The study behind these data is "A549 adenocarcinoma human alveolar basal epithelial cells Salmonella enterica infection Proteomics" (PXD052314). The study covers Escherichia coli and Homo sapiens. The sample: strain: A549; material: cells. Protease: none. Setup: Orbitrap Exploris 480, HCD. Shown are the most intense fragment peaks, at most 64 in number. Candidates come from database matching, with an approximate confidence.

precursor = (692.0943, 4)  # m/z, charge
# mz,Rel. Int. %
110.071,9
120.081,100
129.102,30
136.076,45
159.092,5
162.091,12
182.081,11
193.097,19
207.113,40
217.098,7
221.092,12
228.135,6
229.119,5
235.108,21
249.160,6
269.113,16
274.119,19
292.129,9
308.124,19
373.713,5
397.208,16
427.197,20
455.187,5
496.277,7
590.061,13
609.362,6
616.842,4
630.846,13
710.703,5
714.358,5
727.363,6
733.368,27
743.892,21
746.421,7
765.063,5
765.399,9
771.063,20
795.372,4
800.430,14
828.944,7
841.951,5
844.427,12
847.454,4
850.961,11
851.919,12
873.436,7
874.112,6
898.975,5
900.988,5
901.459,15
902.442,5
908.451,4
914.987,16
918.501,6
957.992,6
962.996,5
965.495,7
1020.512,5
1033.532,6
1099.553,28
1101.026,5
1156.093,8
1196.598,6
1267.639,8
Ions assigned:
182.081 y1 +Y
269.113 y2 +S
397.208 y3 +K
496.277 y4 +V
609.362 y5 +L
746.421 y6 +H
373.713 y6²⁺
918.501 y8 +AT
1033.532 y9 +D
1196.598 y10 +Y
1267.639 y11 +A
898.975 y15²⁺
962.996 y16²⁺ +Q
1020.512 y17²⁺ +D
714.358 y18³⁺ +T
1099.553 y19²⁺ +G
733.368 y19³⁺
1156.093 y20²⁺ +L
771.063 y20³⁺
844.427 y22³⁺ +GY
873.436 y23³⁺ +S
235.108 b2 +FS
292.129 b3 +G
455.187 b4 +Y
217.098 b2-H2O
274.119 b3-H2O
207.113 a2
427.197 a4
193.097 internal-GY-CO
221.092 internal-GY
308.124 internal-SGY
110.071 imm. H
120.081 imm. F
136.076 imm. Y
159.092 imm. W
Peptide matches:
1. FSGYLGTDQSKWKAYDATHLVKSY, probability 0.99
Modified residues: none
Formula: C128H185N31O38
Calculated mass: 2764.3497 Da
Precursor error: -0.6 ppm
Matched intensity: 68%
Cleavages seen: 19 of 23
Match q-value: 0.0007
Residues the ladder does not order: S10-K13, A17-T18